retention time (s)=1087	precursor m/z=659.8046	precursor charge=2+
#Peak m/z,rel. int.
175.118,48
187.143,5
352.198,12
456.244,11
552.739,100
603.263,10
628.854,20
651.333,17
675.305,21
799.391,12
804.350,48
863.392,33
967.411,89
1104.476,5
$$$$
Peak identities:
- 175.118: y1
- 675.305: y5
- 804.350: y6
- 967.411: y7
- 1104.476: y8
- 552.739: y8++
- 603.263: y9++
- 352.198: b3
- 187.143: a2
Best match: LTHYESSYYR (prob. 99%)
Mods: none; Calculated monoisotopic mass: 1317.5990 Da; Matched intensity: 79%; Backbone bonds with an ion: 6 of 9; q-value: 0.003; Residues the ladder does not order: S6-Y9

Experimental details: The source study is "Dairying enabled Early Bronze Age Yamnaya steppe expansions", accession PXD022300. The sample: organism: Homo sapiens; material: dental calculus (ancient). Proteins were digested with trypsin. Instrument = Q Exactive HF.